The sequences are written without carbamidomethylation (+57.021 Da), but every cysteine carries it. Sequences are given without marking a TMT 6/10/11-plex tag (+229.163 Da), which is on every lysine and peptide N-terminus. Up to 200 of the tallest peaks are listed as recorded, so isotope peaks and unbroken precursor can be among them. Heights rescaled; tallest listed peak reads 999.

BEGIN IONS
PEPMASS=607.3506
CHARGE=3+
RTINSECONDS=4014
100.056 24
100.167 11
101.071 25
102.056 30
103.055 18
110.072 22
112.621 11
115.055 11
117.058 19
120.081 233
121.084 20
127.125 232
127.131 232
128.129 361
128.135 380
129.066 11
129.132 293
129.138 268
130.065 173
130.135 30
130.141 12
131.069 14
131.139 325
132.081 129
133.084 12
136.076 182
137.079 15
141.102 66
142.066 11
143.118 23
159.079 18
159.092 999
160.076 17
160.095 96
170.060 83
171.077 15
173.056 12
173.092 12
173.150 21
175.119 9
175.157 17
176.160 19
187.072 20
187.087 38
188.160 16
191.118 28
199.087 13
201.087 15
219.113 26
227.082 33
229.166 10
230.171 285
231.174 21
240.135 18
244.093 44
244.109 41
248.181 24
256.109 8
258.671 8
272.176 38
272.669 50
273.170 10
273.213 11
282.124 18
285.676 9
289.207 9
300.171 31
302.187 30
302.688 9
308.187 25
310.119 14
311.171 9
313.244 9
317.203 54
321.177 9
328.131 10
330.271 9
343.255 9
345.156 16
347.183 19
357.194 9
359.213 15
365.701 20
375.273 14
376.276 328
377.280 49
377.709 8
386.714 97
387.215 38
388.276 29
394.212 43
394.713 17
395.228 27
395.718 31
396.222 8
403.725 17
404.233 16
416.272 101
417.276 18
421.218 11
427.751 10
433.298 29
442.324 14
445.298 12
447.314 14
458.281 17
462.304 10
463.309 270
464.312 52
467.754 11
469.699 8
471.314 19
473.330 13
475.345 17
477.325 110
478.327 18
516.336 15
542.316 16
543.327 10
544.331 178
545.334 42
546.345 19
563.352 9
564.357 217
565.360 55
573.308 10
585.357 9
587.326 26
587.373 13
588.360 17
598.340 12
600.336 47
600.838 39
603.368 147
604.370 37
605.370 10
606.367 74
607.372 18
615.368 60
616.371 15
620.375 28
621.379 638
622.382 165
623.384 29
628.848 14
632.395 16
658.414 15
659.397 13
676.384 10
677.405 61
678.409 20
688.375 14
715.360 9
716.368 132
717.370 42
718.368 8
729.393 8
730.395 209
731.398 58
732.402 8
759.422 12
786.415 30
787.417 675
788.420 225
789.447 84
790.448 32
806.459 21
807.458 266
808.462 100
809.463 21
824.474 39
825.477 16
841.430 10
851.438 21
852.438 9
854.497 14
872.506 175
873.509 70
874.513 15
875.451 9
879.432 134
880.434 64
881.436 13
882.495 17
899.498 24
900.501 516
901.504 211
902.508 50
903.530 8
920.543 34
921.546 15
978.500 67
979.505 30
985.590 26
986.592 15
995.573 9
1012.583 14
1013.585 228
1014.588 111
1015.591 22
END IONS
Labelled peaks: immonium Q 101.07, tag reporter 127.13, tag reporter 127.13, tag reporter 128.13, tag reporter 128.14, tag reporter 129.13, tag reporter 129.14, tag reporter 130.14, tag reporter 130.14, tag reporter 131.14, int. GT 159.08, immonium W 159.09, immonium W iso1 160.10, int. DG 173.06, int. AD 187.07, tag ion 230.17, tag ion iso1 231.17, int. ADG 244.09, int. WG 244.11, int. LW-CO 272.18, a_1+ 289.21, int. LW 300.17, y_4-H2O++ 302.19, y_4-H2O++ iso1 302.69, b_1+ 317.20, int. WGT 345.16, int. LWG 357.19, y_1+ 376.28, y_1+ iso1 377.28, a_2+ 388.28, y_5-H2O++ 395.23, y_5-NH3++ 395.72, y_5-NH3++ iso1 396.22, y_5++ 404.23, b_2+ 416.27, b_2+ iso1 417.28, y_2-H2O+ 445.30, y_2+ 463.31, y_2+ iso1 464.31, a_3+ 516.34, b_3+ 544.33, b_3+ iso1 545.33, y_3-H2O+ 546.35, y_3+ 564.36, y_3+ iso1 565.36, a_4+ 587.37, b_4-NH3+ 598.34, y_4-H2O+ 603.37, y_4-H2O+ iso1 604.37, y_4-H2O+ iso2 605.37, b_4+ 615.37, b_4+ iso1 616.37, y_4+ 621.38, y_4+ iso1 622.38, y_4+ iso2 623.38, b_5+ 730.40, b_5+ iso1 731.40, b_5+ iso2 732.40, a_6+ 759.42, b_6+ 787.42, b_6+ iso1 788.42, y_5-H2O+ 789.45, y_5-H2O+ iso1 790.45, y_5+ 807.46, y_5+ iso1 808.46, y_5+ iso2 809.46, a_7+ 872.51, a_7+ iso1 873.51, a_7+ iso2 874.51, b_7-H2O+ 882.50, b_7+ 900.50, b_7+ iso1 901.50, b_7+ iso2 902.51, y_6+ 920.54, y_6+ iso1 921.55, a_8+ 985.59, a_8+ iso1 986.59, b_8-H2O+ 995.57, b_8+ 1013.59, b_8+ iso1 1014.59, b_8+ iso2 1015.59
Proposed sequence: SVQADGLLWGTSK, 99%
PTMs: only the fixed ones
Molecular formula: C76[13C]8H136N18[15N]2O24
Precursor error: +3.0 ppm
Matched intensity: 74%
Backbone bonds with an ion: 12 of 12
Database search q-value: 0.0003
Source protein: Eukaryotic translation elongation factor 1 delta b (guanine nucleotide exchange protein) (EEF1D, I3JY91)
Position in protein: 662-674
Organism: Oreochromis niloticus

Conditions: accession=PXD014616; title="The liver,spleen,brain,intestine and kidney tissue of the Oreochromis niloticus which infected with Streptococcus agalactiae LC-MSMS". The sample material stems from Oreochromis niloticus niloticus. The sample: fraction: 5. The protease here was trypsin. Peptides were fragmented with HCD and the spectra were recorded on Q Exactive.